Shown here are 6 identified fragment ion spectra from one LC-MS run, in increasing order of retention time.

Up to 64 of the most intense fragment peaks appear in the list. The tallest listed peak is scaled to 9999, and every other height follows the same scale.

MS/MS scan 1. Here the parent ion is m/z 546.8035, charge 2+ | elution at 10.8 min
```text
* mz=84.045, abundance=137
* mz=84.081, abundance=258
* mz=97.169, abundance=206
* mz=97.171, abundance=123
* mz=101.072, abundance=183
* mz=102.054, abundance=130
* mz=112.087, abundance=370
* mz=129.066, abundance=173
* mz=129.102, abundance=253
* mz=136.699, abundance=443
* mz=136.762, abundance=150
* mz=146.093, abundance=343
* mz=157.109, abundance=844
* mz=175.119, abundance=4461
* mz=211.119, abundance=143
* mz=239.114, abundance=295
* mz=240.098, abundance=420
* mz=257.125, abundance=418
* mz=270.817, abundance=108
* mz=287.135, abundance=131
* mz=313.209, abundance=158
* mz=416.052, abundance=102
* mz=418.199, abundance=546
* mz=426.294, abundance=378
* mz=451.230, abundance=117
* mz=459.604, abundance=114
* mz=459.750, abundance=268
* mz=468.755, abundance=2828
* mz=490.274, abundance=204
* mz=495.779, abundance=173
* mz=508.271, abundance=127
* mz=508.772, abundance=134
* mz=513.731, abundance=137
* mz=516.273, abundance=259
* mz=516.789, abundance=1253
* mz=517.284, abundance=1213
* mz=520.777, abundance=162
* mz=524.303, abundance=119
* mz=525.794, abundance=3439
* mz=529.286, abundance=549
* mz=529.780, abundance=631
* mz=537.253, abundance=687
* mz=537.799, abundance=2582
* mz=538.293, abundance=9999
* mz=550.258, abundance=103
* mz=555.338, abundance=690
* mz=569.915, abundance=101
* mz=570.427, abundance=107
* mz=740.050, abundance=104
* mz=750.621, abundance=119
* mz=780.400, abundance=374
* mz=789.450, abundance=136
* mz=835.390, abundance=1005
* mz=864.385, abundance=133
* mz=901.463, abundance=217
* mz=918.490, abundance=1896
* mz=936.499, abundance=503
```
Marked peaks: y1 = 175.119, y6 = 780.400, y7 = 936.499, y7(2+) = 468.755, b2 = 313.209, b3 = 426.294, b4 = 555.338, b6 = 789.450, b7 = 918.490, b7(2+) = 459.750, y1-18 = 157.109, y2-17 = 287.135, b7-17 = 901.463, precursor-18(2+) = 537.799, precursor-17(2+) = 538.293, E-18 immonium = 84.045, E immonium = 102.054, R-17 immonium = 112.087
Best hit: RRLEPHER
Certainty: 99%
Intensity explained: 63%; Species: Drosophila melanogaster; Observed mass: 1091.592 Da

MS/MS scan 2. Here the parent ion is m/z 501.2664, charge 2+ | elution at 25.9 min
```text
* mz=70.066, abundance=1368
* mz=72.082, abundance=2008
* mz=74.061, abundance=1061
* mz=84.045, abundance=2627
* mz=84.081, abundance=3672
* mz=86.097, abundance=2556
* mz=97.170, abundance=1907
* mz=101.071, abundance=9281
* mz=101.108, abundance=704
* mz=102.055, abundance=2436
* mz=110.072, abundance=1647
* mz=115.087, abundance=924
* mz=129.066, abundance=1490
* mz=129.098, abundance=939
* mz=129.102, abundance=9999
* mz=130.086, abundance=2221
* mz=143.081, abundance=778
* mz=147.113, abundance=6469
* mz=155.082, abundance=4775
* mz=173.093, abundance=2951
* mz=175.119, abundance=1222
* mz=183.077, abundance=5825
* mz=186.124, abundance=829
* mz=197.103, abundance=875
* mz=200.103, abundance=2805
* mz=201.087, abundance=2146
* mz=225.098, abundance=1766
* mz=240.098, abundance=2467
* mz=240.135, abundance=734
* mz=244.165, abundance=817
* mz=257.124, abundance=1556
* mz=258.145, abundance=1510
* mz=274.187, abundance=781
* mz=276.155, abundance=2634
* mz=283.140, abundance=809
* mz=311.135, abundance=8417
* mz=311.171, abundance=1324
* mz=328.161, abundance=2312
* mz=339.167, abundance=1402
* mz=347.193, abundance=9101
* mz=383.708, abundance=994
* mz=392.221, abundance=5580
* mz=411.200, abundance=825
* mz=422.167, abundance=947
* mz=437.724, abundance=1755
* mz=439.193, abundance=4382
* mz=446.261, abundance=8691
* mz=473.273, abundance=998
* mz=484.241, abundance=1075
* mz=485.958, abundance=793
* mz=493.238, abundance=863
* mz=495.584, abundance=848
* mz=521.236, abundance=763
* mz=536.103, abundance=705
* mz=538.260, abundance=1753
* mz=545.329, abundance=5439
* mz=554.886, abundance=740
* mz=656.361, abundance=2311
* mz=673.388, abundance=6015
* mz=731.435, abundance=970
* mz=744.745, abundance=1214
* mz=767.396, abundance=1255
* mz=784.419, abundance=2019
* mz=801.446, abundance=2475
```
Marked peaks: y1 = 147.113, y2 = 276.155, y3 = 347.193, y4 = 446.261, y5 = 545.329, y6 = 673.388, y7 = 801.446, b2 = 201.087, y1-18 = 129.102, y1-17 = 130.086, y2-18 = 258.145, y6-17 = 656.361, y7-17 = 784.419, y7-18(2+) = 392.221, b2-18 = 183.077, b3-18 = 311.135, b4-18 = 439.193, b5-18 = 538.260, a1 = 102.055, a2 = 173.093, internal-AQ = 200.103, internal-QQ = 257.124, internal-AQQ = 328.161, V immonium = 72.082, E-18 immonium = 84.045, K-17 immonium = 84.081, Q immonium = 101.071, K immonium = 101.108
Best hit: EAQQVVAEK
Certainty: 99%
Intensity explained: 72%; Species: Drosophila melanogaster; Observed mass: 1000.518 Da

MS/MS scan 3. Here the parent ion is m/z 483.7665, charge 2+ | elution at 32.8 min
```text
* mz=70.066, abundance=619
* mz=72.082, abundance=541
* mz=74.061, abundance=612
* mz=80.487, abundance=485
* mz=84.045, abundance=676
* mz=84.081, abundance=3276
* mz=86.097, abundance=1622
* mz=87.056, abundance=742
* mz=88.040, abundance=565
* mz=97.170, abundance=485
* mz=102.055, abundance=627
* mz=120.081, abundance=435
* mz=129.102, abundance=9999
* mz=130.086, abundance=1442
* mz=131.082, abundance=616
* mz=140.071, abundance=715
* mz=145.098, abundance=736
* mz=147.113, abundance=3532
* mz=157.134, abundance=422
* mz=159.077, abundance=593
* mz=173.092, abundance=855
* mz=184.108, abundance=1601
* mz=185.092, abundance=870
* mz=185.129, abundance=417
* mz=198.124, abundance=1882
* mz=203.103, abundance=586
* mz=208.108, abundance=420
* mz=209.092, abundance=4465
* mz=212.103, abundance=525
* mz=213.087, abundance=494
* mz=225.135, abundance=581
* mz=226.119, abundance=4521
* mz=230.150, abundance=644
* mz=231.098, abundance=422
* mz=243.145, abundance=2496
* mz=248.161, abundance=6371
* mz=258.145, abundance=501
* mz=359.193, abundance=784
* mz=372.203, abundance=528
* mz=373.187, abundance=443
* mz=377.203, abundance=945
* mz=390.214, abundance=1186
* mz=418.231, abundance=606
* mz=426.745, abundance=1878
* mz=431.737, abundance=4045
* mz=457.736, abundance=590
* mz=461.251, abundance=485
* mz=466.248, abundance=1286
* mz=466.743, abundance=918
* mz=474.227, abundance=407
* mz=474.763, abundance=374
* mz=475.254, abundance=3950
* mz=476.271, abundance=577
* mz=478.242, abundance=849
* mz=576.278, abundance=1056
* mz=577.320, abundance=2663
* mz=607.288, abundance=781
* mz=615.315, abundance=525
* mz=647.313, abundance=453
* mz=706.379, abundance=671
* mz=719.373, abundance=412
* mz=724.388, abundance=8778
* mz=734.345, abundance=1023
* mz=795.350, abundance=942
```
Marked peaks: y1 = 147.113, y2 = 248.161, y3 = 377.203, y4 = 476.271, y5 = 577.320, y6 = 724.388, y7(2+) = 426.745, b2 = 243.145, b3 = 390.214, b6 = 719.373, y1-18 = 129.102, y1-17 = 130.086, y2-18 = 230.150, y3-18 = 359.193, y6-18 = 706.379, y7-17(2+) = 418.231, b2-18 = 225.135, b2-17 = 226.119, b3-18 = 372.203, b3-17 = 373.187, a1 = 87.056, precursor-18(2+) = 474.763, precursor-17(2+) = 475.254, internal-ET-28 = 203.103, internal-ET-18 = 213.087, internal-ET = 231.098, V immonium = 72.082, T immonium = 74.061, E-18 immonium = 84.045, K-17 immonium = 84.081, E immonium = 102.055, F immonium = 120.081
Best hit: NKFTVETK
Certainty: 99%
Intensity explained: 66%; Species: Drosophila melanogaster; Observed mass: 965.518 Da

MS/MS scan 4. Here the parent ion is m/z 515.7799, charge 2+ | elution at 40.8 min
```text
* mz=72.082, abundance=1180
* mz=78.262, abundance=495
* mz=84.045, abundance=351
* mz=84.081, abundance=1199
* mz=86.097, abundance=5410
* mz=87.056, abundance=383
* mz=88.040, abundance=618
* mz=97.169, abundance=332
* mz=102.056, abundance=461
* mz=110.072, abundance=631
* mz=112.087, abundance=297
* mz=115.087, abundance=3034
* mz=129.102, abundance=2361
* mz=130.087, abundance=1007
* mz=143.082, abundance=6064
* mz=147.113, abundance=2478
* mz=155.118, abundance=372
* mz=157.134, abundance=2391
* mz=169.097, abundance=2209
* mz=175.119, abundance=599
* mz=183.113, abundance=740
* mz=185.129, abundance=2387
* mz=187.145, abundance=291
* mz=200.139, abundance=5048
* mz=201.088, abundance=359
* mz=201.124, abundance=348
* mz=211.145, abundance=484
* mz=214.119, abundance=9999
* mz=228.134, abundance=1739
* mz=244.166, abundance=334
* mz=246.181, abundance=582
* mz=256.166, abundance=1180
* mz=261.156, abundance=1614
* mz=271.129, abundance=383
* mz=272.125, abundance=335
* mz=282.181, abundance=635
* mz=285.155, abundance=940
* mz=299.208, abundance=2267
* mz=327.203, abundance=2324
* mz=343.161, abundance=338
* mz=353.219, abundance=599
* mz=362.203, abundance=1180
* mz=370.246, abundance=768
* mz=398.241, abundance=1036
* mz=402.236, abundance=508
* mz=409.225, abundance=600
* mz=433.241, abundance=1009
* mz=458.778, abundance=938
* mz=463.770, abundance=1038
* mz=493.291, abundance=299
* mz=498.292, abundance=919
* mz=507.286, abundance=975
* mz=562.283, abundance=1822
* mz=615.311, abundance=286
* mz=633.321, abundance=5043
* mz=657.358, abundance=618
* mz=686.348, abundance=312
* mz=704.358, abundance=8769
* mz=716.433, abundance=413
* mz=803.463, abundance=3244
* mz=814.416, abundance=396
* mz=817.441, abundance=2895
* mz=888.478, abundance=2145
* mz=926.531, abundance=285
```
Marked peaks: y1 = 147.113, y2 = 261.156, y3 = 362.203, y4 = 433.241, y5 = 562.283, y6 = 633.321, y7 = 704.358, y8 = 817.441, y8(2+) = 409.225, y9 = 888.478, b2 = 143.082, b3 = 214.119, b4 = 327.203, b5 = 398.241, y1-18 = 129.102, y1-17 = 130.087, y6-18 = 615.311, y7-18 = 686.348, a2 = 115.087, a4 = 299.208, a5 = 370.246, internal-AL-28 = 157.134, internal-AL = 185.129, internal-AE = 201.088, internal-AAL = 256.166, internal-AAE = 272.125, internal-AAEA = 343.161, E-18 immonium = 84.045, K-17 immonium = 84.081, L/I immonium = 86.097, N immonium = 87.056, E immonium = 102.056
Best hit: AAALAAEATNK
Certainty: 99%
Intensity explained: 72%; Species: Drosophila melanogaster; Observed mass: 1029.545 Da

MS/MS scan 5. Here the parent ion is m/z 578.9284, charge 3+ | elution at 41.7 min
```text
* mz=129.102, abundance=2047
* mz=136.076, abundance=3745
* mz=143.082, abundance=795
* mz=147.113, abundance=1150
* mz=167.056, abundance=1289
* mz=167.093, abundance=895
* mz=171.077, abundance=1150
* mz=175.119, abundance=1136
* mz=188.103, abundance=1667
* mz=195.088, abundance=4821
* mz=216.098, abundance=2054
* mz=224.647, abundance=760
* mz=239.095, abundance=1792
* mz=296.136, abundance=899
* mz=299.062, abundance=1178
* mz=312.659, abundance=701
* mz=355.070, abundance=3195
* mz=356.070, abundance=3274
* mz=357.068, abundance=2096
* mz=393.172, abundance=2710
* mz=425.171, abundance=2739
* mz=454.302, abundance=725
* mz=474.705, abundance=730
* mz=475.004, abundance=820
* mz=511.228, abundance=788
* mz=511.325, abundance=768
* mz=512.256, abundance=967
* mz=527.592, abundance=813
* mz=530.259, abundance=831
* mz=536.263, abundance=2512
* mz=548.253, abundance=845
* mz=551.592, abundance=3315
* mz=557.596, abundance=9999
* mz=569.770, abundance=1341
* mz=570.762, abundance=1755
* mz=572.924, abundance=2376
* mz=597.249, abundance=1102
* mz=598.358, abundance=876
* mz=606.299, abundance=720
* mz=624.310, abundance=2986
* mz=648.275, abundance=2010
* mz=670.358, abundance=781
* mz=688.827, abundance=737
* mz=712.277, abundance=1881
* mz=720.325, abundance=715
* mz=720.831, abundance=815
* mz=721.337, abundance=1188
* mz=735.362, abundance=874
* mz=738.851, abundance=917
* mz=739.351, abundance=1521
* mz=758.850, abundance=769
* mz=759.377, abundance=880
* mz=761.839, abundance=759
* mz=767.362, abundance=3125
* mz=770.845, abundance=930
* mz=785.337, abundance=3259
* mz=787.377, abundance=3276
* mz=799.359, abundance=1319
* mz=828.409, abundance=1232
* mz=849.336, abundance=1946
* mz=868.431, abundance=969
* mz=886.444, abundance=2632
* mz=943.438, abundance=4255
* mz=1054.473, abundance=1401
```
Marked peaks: y1 = 175.119, y4 = 597.249, y5 = 712.277, y6 = 849.336, y6(2+) = 425.171, y7(2+) = 474.705, y12(2+) = 720.325, y13(2+) = 770.845, y14(2+) = 799.359, b2 = 195.088, b3 = 296.136, b6 = 511.228, b7 = 624.310, b7(2+) = 312.659, b8 = 787.377, b9 = 886.444, b10(2+) = 512.256, b11(2+) = 569.770, y5-64 = 648.275, y6-64 = 785.337, y6-64(2+) = 393.172, y13-64(2+) = 738.851, y13-18(2+) = 761.839, y14-64(2+) = 767.362, b7-18 = 606.299, b9-18 = 868.431, a2 = 167.093, a8 = 759.377, precursor-64(3+) = 557.596, precursor-18(3+) = 572.924, Y immonium = 136.076, y12(2+) 13C = 720.831, y12(2+) 13C2 = 721.337, y13-64(2+) 13C = 739.351
Best hit: HGTGTGLYVHDM(ox)M(ox)QR
Certainty: 99%
Intensity explained: 59%; Species: Drosophila melanogaster; Observed mass: 1733.763 Da
Probably mixed in: NTDDDSGPPIK (2+, m/z 579.77): y1 = 147.113, b2 = 216.098, y4 = 454.302, y5 = 511.325, y6 = 598.358, y8 = 828.409, y9 = 943.438

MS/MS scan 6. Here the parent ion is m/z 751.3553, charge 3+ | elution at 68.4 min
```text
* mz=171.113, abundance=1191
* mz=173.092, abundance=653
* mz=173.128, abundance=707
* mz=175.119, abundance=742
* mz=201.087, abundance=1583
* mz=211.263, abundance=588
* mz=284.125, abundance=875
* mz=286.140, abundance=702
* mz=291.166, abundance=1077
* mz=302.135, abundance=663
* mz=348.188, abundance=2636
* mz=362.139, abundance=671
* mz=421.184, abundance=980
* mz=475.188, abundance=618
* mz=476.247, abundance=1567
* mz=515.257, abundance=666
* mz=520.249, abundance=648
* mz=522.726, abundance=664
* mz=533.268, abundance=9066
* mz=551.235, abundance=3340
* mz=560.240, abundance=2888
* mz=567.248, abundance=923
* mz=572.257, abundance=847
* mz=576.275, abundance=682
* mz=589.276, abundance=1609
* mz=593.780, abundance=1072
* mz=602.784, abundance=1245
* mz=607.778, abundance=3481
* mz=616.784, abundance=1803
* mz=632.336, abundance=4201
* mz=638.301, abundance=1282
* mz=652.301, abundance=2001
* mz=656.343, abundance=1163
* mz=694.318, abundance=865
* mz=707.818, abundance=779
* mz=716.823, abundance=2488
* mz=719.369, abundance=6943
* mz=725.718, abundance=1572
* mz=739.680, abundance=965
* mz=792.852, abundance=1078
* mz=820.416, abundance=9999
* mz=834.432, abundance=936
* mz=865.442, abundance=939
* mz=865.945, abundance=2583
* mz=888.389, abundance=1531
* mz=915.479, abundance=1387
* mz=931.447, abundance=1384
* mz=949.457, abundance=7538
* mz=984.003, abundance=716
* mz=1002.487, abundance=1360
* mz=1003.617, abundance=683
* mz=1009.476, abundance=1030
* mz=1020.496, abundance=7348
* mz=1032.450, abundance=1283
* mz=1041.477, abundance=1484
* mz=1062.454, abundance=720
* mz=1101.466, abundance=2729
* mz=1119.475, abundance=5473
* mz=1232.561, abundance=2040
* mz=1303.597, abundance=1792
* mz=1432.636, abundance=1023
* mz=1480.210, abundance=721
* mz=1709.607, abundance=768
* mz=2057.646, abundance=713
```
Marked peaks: y3 = 291.166, y4 = 348.188, y5 = 476.247, y6 = 533.268, y7 = 632.336, y8 = 719.369, y9 = 820.416, y10 = 949.457, y11 = 1020.496, y21(2+) = 1041.477, b2 = 171.113, b3 = 286.140, b5 = 589.276, b8 = 888.389, b10 = 1032.450, b11 = 1119.475, b11(2+) = 560.240, b12 = 1232.561, b12(2+) = 616.784, b13 = 1303.597, b13(2+) = 652.301, b14 = 1432.636, b14(2+) = 716.823, y6-18 = 515.257, y10-18 = 931.447, y11-18 = 1002.487, y21-64(2+) = 1009.476, b11-18 = 1101.466, b11-18(2+) = 551.235, b12-18(2+) = 607.778, b14-18(2+) = 707.818, internal-AE-28 = 173.092, internal-AE = 201.087, internal-AET-18 = 284.125, internal-AET = 302.135, internal-VDM(ox) = 362.139
Best hit: AVDM(ox)RPSDSGSLAETSVGQGGSK
Certainty: 99%
Intensity explained: 78%; Species: Drosophila melanogaster; Observed mass: 2251.044 Da

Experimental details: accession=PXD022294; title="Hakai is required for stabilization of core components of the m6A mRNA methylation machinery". Origin (species): Drosophila melanogaster. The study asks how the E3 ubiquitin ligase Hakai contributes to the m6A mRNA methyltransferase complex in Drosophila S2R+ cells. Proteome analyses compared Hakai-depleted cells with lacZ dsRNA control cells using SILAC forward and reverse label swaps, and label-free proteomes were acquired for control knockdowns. The sample: strain: S2R+; material: cells; genotype: control knockdown (lacZ dsRNA). Proteins were cut into peptides with trypsin. Instrument: Q Exactive Plus (fragmentation by HCD).